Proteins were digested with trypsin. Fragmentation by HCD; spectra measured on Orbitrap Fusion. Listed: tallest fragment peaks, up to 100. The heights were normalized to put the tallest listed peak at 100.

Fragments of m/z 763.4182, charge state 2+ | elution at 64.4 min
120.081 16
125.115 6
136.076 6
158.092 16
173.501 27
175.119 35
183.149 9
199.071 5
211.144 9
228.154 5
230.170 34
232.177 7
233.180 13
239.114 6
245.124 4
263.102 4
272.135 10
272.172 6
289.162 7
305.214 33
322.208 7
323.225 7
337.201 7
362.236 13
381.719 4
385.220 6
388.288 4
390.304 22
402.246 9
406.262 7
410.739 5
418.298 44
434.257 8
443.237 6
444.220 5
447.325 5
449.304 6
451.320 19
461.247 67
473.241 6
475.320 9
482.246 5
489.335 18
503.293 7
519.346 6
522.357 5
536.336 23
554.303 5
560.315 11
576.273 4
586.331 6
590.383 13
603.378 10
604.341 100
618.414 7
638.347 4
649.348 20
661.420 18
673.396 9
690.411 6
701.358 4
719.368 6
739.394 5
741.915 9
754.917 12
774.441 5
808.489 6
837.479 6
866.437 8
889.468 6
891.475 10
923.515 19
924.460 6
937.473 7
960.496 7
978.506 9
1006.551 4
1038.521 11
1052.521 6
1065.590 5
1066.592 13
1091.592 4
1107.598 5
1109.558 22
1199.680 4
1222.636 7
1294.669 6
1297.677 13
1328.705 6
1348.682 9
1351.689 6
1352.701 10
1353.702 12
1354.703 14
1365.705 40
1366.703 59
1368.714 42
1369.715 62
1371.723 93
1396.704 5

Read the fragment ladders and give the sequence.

Given a precursor m/z of 763.4182 and a charge of 2+, the neutral mass equals 1524.822 Da.

y series (read from the C-terminus; start 19.018, water plus a proton):
y1 175.119: +156.101 = R
y ion 461.247: +286.128 = residues not identified by this step
y ion 576.273: +115.026 = D
Spacing between the final y ion and MH+: 949.56 = residues not identified by this step

b-ion ladder, read starting at the N-terminus, from a single proton (1.007):
b1 362.236: +361.229 = G with the terminal +304.21
b2 475.320: +113.084 = L/I
b3 603.378: +128.058 = Q
b4 690.411: +87.033 = S
b5 837.479: +147.068 = F
b7 1065.590: +228.111 = perhaps D + L/I, or E + V, or M + P (order unknown)

Across the two ladders, b 837.479 to the complement of y 576.273: 113.08 = L/I

From these steps alone: (tmtpro)-GLQSFLD{286.128}R. I and L are not distinguished.

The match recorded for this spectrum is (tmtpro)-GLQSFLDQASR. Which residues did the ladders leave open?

QAS accounts for the 286.128 gap (calc. 286.128).
Its calculated mass is 1524.822 Da, and the precursor gives 1524.822.

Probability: 0.99
Explained peaks:
  120.08 imm F
  158.09 y1-NH3
  175.12 y1
  245.12 y2-NH3
  305.21 cleaved tag
  362.24 b1
  443.24 y4-H2O
  444.22 y4-NH3
  447.33 a2
  461.25 y4
  475.32 b2
  576.27 y5
  603.38 b3
  690.41 b4
  837.48 b5
  1065.59 b7